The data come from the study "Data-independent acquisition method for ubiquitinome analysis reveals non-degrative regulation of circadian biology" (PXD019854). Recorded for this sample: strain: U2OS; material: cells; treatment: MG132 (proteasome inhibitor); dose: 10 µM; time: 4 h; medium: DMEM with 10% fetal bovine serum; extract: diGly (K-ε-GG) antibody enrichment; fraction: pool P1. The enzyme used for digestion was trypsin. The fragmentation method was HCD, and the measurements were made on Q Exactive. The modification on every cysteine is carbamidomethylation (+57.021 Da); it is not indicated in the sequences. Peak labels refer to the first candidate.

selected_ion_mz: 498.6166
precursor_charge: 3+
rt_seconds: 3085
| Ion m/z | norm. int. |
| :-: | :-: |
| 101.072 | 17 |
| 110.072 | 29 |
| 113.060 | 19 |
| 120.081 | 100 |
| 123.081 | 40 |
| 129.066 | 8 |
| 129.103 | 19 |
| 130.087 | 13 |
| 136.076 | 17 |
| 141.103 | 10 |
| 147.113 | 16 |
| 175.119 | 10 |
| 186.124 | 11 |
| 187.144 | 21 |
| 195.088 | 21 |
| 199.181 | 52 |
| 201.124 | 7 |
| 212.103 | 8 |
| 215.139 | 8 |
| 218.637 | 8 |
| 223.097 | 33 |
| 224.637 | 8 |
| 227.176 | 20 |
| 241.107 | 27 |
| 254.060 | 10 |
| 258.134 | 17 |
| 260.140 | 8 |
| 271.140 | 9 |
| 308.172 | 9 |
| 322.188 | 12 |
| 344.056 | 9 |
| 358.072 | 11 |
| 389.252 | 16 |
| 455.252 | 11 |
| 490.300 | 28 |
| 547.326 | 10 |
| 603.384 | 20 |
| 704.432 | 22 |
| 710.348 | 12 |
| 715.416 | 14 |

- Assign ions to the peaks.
  y1 +K	147.11
y2 +K[+114.0429]	389.25
y3 +T	490.30
y4 +L	603.38
y5 +T	704.43
b2 +IL	227.18
y1-18	129.10
y1-17	130.09
a2	199.18
Q immonium	101.07
F immonium	120.08

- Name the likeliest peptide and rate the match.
  ILSSQNFTLTK[+114.0429]K (prob. 0.99)